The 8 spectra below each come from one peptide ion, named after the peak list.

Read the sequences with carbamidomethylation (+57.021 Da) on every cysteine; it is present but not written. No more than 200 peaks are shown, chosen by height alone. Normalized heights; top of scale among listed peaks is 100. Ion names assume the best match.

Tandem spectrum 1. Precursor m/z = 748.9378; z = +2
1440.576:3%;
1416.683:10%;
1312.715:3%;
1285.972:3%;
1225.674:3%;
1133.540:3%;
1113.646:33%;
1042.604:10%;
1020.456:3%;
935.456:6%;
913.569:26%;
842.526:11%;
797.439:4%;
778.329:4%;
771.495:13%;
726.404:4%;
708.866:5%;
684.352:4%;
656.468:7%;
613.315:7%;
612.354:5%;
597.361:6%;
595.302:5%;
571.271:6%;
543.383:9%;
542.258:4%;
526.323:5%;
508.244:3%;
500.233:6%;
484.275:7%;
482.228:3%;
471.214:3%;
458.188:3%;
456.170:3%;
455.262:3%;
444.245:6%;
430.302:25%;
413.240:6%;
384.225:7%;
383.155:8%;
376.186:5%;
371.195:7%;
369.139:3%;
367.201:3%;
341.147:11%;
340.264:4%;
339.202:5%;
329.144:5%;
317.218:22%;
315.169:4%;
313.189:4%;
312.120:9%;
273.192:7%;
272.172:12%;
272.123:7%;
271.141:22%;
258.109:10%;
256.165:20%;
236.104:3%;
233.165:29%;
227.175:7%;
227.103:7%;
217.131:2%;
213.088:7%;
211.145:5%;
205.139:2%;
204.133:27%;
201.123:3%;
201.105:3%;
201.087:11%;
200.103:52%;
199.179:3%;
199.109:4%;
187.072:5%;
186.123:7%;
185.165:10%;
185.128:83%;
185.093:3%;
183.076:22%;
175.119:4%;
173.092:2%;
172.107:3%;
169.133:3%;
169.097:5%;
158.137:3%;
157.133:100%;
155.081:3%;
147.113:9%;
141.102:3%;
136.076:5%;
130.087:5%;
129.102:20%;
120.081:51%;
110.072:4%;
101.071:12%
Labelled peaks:
147.113,y1
204.133,y2
317.218,y3
430.302,y4
543.383,y5
656.468,y6
771.495,y7
842.526,y8
913.569,y9
1042.604,y10
1113.646,y11
185.128,b2
256.165,b3
384.225,b4
455.262,b5
129.102,y1-H2O
130.087,y1-NH3
186.123,y2-H2O
612.354,y12-H2O 2+
367.201,b4-NH3
157.133,a2
172.107,AQ-CO internal
173.092,AE-CO internal
183.076,AE-H2O internal
187.072,AD internal
199.179,II-CO internal
200.103,AQ internal
201.087,AE internal
227.175,II internal
258.109,AAD internal
271.141,AQA internal
272.123,AEA internal
329.144,QAE internal
413.240,ADII internal
101.071,imm(Q)
158.137,a2 M+1
201.105,AQ internal M+1
205.139,y2 M+1
Possible peptides:
1) AIAQAEAADIILLGK, 99%
Elemental formula: C67H117N17O21
Calculated mass: 1495.8610 Da
Error: +0.0 ppm
Intensity explained: 64%
Neutral mass: 1495.861 Da

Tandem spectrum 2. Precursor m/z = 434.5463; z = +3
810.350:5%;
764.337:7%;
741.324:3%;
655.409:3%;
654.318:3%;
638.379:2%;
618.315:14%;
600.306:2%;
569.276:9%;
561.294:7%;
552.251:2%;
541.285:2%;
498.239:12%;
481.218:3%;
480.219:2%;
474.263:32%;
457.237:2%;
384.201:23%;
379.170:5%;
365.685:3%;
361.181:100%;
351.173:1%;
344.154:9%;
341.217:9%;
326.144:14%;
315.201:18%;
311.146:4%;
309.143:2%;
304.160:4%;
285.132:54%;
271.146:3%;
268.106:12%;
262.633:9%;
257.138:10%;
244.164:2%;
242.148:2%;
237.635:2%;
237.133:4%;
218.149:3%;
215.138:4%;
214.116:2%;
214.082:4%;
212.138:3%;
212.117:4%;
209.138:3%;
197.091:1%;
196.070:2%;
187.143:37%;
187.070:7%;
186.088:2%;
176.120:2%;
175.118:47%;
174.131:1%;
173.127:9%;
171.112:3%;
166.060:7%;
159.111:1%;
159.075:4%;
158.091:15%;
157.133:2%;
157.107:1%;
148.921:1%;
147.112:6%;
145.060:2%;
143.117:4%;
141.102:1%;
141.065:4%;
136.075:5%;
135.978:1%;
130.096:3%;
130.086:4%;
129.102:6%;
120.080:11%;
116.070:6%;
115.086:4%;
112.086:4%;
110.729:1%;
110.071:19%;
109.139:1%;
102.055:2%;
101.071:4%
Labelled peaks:
175.118,y1
304.160,y2
361.181,y3
474.263,y4
561.294,y5
618.315,y6
285.132,b2
384.201,b3
498.239,b4
569.276,b5
741.324,b7
157.107,y1-H2O
158.091,y1-NH3
344.154,y3-NH3
457.237,y4-NH3
600.306,y6-H2O
481.218,b4-NH3
552.251,b5-NH3
810.350,b8-H2O
257.138,a2
541.285,a5
143.117,LG-CO internal
145.060,GS internal
159.075,AD-CO internal
171.112,LG internal
186.088,NA internal
187.070,AD internal
209.138,HV-CO internal
214.116,VN internal
237.133,HV internal
351.173,HVN internal
102.055,imm(E)
110.071,imm(H)
112.086,imm(R-NH3)
120.080,imm(F)
176.120,y1 M+1
Possible peptides:
1) FHVNADGSLGER, 99%
Elemental formula: C55H84N18O19
Calculated mass: 1300.6160 Da
Error: +0.8 ppm
Intensity explained: 65%
Neutral mass: 1300.617 Da

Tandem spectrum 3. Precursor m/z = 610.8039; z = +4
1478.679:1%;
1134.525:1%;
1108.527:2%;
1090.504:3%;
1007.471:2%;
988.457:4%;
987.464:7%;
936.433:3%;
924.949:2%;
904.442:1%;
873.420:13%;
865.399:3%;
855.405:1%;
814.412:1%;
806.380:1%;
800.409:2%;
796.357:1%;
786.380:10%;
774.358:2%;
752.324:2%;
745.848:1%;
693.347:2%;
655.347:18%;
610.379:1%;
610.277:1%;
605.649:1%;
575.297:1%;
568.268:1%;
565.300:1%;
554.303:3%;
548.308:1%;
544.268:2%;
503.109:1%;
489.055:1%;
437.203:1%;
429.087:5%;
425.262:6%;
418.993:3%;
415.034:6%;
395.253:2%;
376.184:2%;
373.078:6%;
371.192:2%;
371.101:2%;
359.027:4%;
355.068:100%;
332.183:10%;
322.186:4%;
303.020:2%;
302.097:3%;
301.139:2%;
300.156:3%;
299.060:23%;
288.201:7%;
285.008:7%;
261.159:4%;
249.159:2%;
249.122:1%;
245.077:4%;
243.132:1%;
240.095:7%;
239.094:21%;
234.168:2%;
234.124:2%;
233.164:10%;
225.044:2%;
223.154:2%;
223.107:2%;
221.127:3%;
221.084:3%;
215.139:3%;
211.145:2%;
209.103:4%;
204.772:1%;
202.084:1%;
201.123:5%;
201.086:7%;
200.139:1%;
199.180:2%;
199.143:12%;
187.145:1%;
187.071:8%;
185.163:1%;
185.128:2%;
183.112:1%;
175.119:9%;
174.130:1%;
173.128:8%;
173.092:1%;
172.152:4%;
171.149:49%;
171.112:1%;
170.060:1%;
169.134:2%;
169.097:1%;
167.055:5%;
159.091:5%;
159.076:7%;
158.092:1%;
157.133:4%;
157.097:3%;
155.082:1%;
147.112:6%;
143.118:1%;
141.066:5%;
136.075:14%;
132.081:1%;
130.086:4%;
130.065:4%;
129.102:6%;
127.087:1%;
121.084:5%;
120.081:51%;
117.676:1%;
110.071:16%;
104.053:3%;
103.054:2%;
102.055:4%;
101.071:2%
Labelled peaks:
175.119,y1
288.201,y2
425.262,y3
554.303,y4
655.347,y5
786.380,y6
873.420,y7
987.464,y8
1134.525,y9
814.412,y14 2+
199.143,b2
158.092,y1-NH3
855.405,y7-H2O
171.149,a2
302.097,GED internal
322.186,IAH internal
102.055,imm(E)
104.053,imm(M)
110.071,imm(H)
120.081,imm(F)
121.084,imm(F) M+1
172.152,a2 M+1
Possible peptides:
1) VVGEDEIAHLAATFNSMTEHIR, 99%
Elemental formula: C105H166N30O35S
Calculated mass: 2439.1853 Da
Error: +0.5 ppm
Intensity explained: 36%
Neutral mass: 2439.186 Da

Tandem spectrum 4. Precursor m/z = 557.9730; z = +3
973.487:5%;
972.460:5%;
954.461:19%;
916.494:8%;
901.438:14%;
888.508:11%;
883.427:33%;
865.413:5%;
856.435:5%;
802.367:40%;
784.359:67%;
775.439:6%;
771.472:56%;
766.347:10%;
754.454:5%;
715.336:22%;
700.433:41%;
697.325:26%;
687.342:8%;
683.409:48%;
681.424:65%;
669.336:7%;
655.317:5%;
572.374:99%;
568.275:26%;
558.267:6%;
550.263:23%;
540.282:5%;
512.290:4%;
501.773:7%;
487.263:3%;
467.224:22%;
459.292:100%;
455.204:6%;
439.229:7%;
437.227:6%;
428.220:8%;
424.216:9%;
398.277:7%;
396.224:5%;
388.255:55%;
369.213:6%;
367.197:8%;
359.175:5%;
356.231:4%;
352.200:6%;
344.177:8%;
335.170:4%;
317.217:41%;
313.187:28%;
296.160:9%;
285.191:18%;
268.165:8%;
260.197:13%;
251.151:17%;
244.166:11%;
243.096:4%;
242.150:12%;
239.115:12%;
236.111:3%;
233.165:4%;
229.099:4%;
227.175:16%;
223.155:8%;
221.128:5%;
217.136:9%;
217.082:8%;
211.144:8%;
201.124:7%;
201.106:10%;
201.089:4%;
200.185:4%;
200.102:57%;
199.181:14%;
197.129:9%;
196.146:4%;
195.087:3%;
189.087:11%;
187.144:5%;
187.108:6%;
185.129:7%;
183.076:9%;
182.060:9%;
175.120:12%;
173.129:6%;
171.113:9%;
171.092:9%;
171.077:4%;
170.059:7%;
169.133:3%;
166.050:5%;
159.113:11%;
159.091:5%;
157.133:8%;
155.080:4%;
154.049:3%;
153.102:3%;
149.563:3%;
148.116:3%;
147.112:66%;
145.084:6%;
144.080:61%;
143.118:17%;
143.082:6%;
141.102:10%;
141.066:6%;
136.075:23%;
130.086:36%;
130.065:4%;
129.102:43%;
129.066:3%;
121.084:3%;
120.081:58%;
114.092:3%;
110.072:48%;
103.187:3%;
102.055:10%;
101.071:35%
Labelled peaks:
147.112,y1
260.197,y2
317.217,y3
159.113,y3 2+
388.255,y4
459.292,y5
572.374,y6
700.433,y7
771.472,y8
217.082,b2
467.224,b4
568.275,b5
715.336,b6
802.367,b7
901.438,b8
129.102,y1-H2O
130.086,y1-NH3
683.409,y7-NH3
754.454,y8-NH3
550.263,b5-H2O
697.325,b6-H2O
784.359,b7-H2O
883.427,b8-H2O
954.461,b9-H2O
669.336,b13-H2O 2+
189.087,a2
439.229,a4
687.342,a6
129.066,AG internal
143.082,AA internal
143.118,VA-CO internal
157.133,LA-CO internal
171.113,VA internal
185.129,LA internal
187.108,SV internal
200.102,AQ internal
223.155,LH-CO internal
239.115,HT internal
242.150,QL internal
251.151,LH internal
313.187,AQL internal
352.200,LHT internal
101.071,imm(Q)
102.055,imm(E)
110.072,imm(H)
120.081,imm(F)
121.084,imm(F) M+1
148.116,y1 M+1
201.106,AQ internal M+1
Possible peptides:
1) SELHTFSVAQLAAGLK, 99%
Elemental formula: C75H122N20O23
Calculated mass: 1670.8992 Da
Error: -1.2 ppm
Intensity explained: 70%
Neutral mass: 1670.897 Da

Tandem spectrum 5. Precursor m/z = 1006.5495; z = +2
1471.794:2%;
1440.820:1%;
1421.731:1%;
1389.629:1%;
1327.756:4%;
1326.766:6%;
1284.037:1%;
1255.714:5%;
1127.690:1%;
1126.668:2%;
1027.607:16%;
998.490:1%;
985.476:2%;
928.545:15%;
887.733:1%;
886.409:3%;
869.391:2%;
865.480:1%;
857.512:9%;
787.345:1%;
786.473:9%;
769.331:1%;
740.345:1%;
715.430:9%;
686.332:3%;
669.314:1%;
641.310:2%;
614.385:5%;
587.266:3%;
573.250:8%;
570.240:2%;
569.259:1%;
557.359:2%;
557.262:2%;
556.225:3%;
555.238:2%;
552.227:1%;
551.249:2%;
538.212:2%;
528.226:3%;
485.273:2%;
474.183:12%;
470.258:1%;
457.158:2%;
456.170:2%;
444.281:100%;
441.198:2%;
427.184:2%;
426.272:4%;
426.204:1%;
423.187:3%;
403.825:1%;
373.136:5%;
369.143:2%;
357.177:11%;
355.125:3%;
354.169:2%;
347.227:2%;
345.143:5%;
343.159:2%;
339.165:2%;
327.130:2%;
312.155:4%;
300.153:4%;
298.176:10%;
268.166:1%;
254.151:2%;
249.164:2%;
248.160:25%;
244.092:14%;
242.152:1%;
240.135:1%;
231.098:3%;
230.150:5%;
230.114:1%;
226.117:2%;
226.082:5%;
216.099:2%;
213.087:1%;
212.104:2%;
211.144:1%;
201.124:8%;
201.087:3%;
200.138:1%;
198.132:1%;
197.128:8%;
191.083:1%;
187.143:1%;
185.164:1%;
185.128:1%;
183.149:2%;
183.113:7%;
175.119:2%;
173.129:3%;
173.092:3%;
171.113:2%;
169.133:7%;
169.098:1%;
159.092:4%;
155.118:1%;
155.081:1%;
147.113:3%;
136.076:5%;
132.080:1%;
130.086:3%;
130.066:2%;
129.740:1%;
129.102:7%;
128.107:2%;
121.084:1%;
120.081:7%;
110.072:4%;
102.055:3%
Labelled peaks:
147.113,y1
248.160,y2
347.227,y3
444.281,y4
557.359,y5
614.385,y6
715.430,y7
786.473,y8
857.512,y9
928.545,y10
1027.607,y11
1126.668,y12
1255.714,y13
1326.766,y14
201.124,b2
573.250,b5
686.332,b6
886.409,b8
985.476,b9
129.102,y1-H2O
130.086,y1-NH3
230.150,y2-H2O
426.272,y4-H2O
183.113,b2-H2O
312.155,b3-H2O
426.204,b4-H2O
427.184,b4-NH3
555.238,b5-H2O
556.225,b5-NH3
669.314,b6-NH3
740.345,b7-NH3
869.391,b8-NH3
173.129,a2
155.081,AT-H2O internal
169.133,PV-CO internal
171.113,VA internal
173.092,AT internal
183.149,IP-CO internal
185.128,IA internal
197.128,PV internal
201.087,AE internal
211.144,IP internal
212.104,ATG-H2O internal
213.087,TE-H2O internal
216.099,EN-CO internal
226.082,EN-H2O internal
230.114,ATG internal
231.098,TE internal
244.092,EN internal
268.166,GIP internal
298.176,PVT internal
300.153,AEV internal
339.165,NEI-H2O internal
355.125,ENE-H2O internal
357.177,NEI internal
373.136,ENE internal
474.183,TENE internal
102.055,imm(E)
198.132,PV internal M+1
249.164,y2 M+1
Possible peptides:
1) VTENEIAEVVAAATGIPVTK, 99%
Elemental formula: C88H150N22O31
Calculated mass: 2011.0837 Da
Error: +0.4 ppm
Intensity explained: 79%
Neutral mass: 2011.084 Da

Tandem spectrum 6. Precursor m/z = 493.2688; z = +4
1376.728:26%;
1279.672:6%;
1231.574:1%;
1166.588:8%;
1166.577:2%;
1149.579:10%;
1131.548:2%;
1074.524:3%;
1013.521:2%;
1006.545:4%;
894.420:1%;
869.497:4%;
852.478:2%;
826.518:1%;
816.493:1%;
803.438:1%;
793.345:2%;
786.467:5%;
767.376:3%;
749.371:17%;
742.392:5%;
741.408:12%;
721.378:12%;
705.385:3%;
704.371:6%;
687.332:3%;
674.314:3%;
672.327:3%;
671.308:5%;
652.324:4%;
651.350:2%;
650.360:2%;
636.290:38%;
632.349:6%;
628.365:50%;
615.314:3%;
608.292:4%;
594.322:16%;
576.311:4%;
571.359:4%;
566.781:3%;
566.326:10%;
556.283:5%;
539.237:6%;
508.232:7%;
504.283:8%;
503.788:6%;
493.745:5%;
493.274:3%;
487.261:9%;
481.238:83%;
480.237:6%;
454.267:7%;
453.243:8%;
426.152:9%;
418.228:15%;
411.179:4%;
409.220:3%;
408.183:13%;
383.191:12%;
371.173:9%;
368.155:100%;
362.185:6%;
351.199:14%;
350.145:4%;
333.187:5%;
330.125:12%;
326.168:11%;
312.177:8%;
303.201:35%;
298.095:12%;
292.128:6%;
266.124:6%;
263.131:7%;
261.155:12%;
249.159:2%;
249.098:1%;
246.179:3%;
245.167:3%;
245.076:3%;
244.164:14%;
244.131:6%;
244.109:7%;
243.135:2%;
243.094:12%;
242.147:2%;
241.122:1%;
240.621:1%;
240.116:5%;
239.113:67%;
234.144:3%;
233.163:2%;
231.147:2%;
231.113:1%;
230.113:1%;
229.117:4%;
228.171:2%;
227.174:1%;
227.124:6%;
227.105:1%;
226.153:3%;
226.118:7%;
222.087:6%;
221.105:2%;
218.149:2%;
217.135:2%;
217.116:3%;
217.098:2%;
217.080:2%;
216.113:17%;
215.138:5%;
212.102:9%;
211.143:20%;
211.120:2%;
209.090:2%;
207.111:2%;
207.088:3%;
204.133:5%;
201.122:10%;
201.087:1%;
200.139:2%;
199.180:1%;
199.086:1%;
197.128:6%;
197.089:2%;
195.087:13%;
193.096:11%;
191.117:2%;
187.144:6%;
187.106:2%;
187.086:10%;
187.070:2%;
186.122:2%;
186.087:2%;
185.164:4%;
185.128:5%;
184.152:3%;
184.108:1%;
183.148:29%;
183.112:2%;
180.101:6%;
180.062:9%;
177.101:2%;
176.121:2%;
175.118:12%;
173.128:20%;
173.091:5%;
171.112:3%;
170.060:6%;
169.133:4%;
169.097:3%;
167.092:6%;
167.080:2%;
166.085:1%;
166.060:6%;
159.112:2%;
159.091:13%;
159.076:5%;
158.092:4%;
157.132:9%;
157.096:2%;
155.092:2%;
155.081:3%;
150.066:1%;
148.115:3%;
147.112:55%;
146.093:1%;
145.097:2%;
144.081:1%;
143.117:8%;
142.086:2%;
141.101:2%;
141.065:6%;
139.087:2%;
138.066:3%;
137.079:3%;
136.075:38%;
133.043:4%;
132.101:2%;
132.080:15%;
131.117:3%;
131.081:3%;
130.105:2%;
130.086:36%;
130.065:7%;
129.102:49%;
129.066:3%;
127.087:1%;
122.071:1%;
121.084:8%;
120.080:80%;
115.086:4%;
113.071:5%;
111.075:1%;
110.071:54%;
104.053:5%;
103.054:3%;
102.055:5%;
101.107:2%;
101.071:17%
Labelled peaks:
147.112,y1
246.179,y2
303.201,y3
418.228,y4
628.365,y6
869.497,y8
503.788,y9 2+
1166.588,y10
1279.672,y11
1376.728,y12
239.113,b2
368.155,b3
481.238,b4
594.322,b5
129.102,y1-H2O
130.086,y1-NH3
228.171,y2-H2O
852.478,y8-NH3
221.105,b2-H2O
350.145,b3-H2O
576.311,b5-H2O
211.120,a2
453.243,a4
566.326,a5
326.168,PLD internal
371.173,PLC internal
383.191,PLDG internal
411.179,LCH internal
426.152,CHQ internal
493.274,HELI internal
508.232,PLCH internal
539.237,LCHQ internal
636.290,PLCHQ internal
749.371,PLCHQL internal
101.071,imm(Q)
101.107,imm(K)
102.055,imm(E)
110.071,imm(H)
133.043,imm(C(cam))
111.075,imm(H) M+1
130.105,y1-H2O M+1
148.115,y1 M+1
240.116,b2 M+1
Possible peptides:
1) THELIPLCHQLPLDGVK, 99%
Elemental formula: C88H144N24O25S
Calculated mass: 1969.0455 Da
Error: +0.3 ppm
Intensity explained: 48%
Neutral mass: 1969.046 Da

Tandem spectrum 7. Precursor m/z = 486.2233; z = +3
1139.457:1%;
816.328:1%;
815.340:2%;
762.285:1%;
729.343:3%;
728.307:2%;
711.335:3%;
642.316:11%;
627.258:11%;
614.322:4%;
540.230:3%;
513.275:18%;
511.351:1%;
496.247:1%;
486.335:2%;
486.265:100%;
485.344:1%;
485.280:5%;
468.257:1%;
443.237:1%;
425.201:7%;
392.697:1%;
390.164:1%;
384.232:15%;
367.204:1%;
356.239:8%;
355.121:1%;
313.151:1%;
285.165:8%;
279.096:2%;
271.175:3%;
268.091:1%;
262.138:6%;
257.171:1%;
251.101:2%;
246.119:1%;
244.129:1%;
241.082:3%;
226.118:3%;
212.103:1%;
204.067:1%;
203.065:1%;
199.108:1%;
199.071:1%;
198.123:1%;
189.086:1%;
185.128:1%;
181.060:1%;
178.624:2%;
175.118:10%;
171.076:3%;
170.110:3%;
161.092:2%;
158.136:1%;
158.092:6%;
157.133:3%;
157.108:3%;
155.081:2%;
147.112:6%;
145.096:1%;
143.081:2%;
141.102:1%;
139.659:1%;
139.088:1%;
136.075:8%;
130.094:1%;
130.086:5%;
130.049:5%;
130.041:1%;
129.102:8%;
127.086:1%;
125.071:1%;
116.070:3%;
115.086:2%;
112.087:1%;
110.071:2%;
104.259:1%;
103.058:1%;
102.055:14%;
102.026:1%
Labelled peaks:
147.112,y1
262.138,y2
425.201,y3
540.230,y4
627.258,y5
728.307,y6
815.340,y7
285.165,b2
384.232,b3
513.275,b4
642.316,b5
729.343,b6
129.102,y1-H2O
130.086,y1-NH3
244.129,y2-H2O
367.204,b3-NH3
496.247,b4-NH3
313.151,b5-NH3 2+
711.335,b6-H2O
257.171,a2
356.239,a3
485.280,a4
614.322,a5
161.092,ST-CO internal
171.076,ST-H2O internal
189.086,ST internal
203.065,SD internal
251.101,DY-CO internal
279.096,DY internal
102.055,imm(E)
112.087,imm(R-NH3)
136.075,imm(Y)
103.058,imm(E) M+1
Possible peptides:
1) RQVEESTSDYDK, 99%
Elemental formula: C59H93N17O26
Calculated mass: 1455.6478 Da
Error: +0.2 ppm
Intensity explained: 48%
Neutral mass: 1455.648 Da

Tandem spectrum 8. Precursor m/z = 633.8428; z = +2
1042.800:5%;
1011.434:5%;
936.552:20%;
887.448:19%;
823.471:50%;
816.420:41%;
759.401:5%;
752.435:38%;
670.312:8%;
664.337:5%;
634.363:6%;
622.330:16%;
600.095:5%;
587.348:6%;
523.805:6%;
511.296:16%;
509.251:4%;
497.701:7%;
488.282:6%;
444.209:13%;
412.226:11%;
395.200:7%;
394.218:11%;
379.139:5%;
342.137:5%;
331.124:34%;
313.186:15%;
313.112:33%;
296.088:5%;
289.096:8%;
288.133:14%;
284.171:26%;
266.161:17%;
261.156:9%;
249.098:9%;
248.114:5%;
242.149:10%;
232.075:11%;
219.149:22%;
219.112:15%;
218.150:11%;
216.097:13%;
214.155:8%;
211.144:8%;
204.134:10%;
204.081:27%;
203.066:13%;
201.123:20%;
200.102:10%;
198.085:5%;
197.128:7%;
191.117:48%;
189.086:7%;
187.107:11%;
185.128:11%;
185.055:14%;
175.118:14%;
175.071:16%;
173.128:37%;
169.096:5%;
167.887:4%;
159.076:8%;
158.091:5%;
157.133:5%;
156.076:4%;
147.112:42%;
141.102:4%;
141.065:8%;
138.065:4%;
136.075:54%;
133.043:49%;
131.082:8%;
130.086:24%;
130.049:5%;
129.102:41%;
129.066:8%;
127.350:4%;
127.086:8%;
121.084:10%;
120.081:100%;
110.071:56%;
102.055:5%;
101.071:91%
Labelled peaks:
147.112,y1
284.171,y2
412.226,y3
511.296,y4
752.435,y6
823.471,y7
936.552,y8
203.066,b2
331.124,b3
444.209,b4
129.102,y1-H2O
130.086,y1-NH3
266.161,y2-H2O
394.218,y3-H2O
395.200,y3-NH3
622.330,y5-NH3
185.055,b2-H2O
313.112,b3-H2O
175.071,a2
313.186,QLA internal
101.071,imm(Q)
110.071,imm(H)
Possible peptides:
1) DSQLALQVQHK, 99%
Elemental formula: C54H91N17O18
Calculated mass: 1265.6728 Da
Error: -1.4 ppm
Intensity explained: 43%
Neutral mass: 1265.671 Da

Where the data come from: Enzyme: trypsin. Acquired on Q Exactive. Charge deconvolution was applied to those fragments whose charge was readable.